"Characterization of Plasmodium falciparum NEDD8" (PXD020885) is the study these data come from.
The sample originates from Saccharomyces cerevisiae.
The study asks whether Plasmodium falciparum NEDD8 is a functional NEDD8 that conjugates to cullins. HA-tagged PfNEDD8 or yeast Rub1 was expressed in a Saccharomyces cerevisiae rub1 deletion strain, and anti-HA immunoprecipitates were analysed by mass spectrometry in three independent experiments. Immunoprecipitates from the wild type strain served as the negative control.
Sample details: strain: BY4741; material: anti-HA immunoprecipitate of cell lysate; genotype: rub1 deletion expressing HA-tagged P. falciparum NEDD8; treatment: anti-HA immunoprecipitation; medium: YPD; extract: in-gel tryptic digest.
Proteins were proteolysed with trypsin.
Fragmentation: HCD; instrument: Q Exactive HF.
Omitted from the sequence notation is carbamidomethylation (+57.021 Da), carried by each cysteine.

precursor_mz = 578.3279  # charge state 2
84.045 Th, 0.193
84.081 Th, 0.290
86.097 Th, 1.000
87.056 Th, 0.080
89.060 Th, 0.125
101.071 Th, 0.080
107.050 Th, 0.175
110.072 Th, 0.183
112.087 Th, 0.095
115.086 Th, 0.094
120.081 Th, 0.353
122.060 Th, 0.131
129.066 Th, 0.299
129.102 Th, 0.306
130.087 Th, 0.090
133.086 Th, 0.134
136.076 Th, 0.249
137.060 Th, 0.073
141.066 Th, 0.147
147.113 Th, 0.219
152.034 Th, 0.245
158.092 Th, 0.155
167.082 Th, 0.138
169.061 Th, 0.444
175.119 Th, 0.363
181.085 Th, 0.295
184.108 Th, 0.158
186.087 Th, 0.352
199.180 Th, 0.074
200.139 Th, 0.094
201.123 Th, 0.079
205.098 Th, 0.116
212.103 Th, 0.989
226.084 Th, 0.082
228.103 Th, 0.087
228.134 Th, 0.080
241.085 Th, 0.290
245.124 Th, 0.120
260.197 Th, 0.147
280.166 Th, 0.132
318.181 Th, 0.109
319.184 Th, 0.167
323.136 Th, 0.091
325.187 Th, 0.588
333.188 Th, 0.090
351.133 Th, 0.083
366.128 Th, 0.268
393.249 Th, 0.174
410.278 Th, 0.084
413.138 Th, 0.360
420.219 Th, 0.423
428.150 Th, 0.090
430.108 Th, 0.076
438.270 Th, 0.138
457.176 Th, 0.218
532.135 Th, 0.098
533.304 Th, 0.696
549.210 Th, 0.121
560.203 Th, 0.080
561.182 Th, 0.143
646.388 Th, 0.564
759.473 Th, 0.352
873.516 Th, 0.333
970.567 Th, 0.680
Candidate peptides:
#1 GQPNLLLSASR (confident)
Modified residues: none
Formula: C49H86N16O16
Calculated mass: 1154.6408 Da
Cleavages seen: 8 of 10
Protein: Small ribosomal subunit protein RACK1 (ASC1, P38011)
Protein positions: 28-38
Observed mass: 1154.641 Da
Fragment ions: {"imm(Q-NH3)": 84.045, "imm(L/I)": 86.097, "imm(N)": 87.056, "imm(Q)": 101.071, "imm(R-NH3)": 112.087, "a2": 158.092, "b2-NH3": 169.061, "y1": 175.119, "b2": 186.087, "y2-NH3": 245.124, "int PNL": 325.187, "y3": 333.188, "y4": 420.219, "int PNLL": 438.270, "y5": 533.304, "y6": 646.388, "y7": 759.473, "y8": 873.516, "y9": 970.567}